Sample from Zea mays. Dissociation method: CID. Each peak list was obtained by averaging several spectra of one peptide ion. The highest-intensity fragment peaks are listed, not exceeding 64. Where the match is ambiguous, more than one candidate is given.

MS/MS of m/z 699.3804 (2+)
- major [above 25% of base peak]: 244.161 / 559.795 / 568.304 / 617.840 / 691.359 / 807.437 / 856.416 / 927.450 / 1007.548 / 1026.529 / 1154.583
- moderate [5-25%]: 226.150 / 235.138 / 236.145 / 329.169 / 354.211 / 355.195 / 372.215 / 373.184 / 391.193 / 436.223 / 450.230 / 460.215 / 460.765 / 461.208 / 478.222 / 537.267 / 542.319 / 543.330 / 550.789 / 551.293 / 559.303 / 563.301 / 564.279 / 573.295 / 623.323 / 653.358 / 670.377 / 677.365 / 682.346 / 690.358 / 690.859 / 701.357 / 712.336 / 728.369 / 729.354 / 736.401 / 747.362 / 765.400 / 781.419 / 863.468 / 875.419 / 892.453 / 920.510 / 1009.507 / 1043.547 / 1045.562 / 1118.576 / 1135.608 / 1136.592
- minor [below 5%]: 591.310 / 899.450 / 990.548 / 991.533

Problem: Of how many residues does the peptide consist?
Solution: Peptide length = 12 residues.

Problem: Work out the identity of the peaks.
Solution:
  226.150 y2-H2O
  235.138 a2
  244.161 y2
  354.211 y3-H2O
  355.195 y3-NH3
  372.215 y3
  373.184 b3-H2O
  391.193 b3
  436.223 internal HQAV
  450.230 a4
  460.215 b4-H2O
  460.765 y8²⁺
  461.208 b4-NH3
  478.222 b4
  542.319 y5
  559.303 y10-H2O²⁺
  559.795 y10-NH3²⁺
  568.304 y10²⁺
  573.295 b5-H2O
  591.310 b5
  617.840 y11²⁺
  653.358 y6-NH3
  670.377 y6
  690.358 precursor-H2O²⁺
  690.859 precursor-NH3²⁺
  728.369 b6
  807.437 y7
  856.416 b7
  899.450 a8
  920.510 y8
  927.450 b8
  1007.548 y9
  1009.507 b9-NH3
  1026.529 b9
  1118.576 y10-NH3
  1135.608 y10
  1136.592 b10-H2O
  1154.583 b10

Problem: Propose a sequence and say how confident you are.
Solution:
1) YVQSLHQAVQPK (prob. 0.99)

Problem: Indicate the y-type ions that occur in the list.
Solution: y2, y3, y5, y6, y7, y8, y9, y10 and y11.